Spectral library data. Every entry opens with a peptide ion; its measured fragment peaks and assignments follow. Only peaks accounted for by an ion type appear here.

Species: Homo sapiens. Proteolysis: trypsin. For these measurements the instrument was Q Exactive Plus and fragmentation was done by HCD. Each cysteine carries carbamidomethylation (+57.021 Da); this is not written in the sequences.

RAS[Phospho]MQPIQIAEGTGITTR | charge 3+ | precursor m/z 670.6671
[
101.071 213 = Q immonium
102.055 159 = E immonium
175.119 196 = y1
183.149 503 = int PI-CO
185.128 87 = int IA
211.144 91 = int PI
327.625 109 = b5^2
339.202 238 = int QPI
376.153 124 = b6^2
377.214 111 = y3
428.210 134 = b4-H3PO4
547.321 162 = y5
556.267 271 = b5-H3PO4
648.368 117 = y6
654.243 1000 = b5
687.380 135 = y7-H2O
705.389 483 = y7
766.405 95 = b7-H3PO4
816.421 79 = y8-H2O
834.431 396 = y8
864.378 195 = b7
887.464 74 = y9-H2O
894.460 143 = b8-H3PO4
905.468 444 = y9
992.440 261 = b8
1018.552 223 = y10
1146.614 153 = y11
]
Confidence: 99%

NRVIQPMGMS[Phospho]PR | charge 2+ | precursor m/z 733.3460
[
175.119 49 = y1
254.125 29 = b2-NH3
271.152 15 = b2
272.172 184 = y2
353.193 19 = b3-NH3
483.305 11 = b4
611.365 34 = b5
684.355 1000 = prec-H3PO4^2
724.831 12 = prec-NH3^2
757.350 33 = y7-H3PO4
998.487 11 = y9-H3PO4
1096.541 90 = b10-H3PO4
]
Confidence: 99%

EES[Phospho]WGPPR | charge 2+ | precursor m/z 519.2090
[
102.055 177 = a1
112.087 129 = R-NH3 immonium
159.091 162 = W immonium
175.119 465 = y1
272.172 147 = y2
369.224 504 = y3
426.245 1000 = y4
612.325 175 = y5
681.343 145 = y6-H3PO4
]
Confidence: 99%